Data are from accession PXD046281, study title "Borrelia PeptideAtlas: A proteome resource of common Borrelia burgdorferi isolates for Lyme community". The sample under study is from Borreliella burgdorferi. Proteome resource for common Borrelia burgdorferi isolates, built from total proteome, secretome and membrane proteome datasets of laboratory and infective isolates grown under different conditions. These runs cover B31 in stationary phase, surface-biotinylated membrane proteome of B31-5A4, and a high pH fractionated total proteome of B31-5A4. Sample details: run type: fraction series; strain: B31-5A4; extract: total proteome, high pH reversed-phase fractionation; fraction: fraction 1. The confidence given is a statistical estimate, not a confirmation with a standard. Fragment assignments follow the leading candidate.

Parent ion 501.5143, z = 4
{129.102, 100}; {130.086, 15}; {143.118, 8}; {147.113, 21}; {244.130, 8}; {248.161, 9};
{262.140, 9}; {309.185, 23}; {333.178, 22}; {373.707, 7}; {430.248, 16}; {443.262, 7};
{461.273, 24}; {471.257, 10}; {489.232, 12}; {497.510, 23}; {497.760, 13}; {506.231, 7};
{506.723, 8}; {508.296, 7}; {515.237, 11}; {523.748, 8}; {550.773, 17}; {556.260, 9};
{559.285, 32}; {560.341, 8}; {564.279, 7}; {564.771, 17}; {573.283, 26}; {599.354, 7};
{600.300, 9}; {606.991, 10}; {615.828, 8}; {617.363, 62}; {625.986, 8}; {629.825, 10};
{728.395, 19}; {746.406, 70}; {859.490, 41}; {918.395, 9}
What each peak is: no ion series assigned
Ranked matches: not identified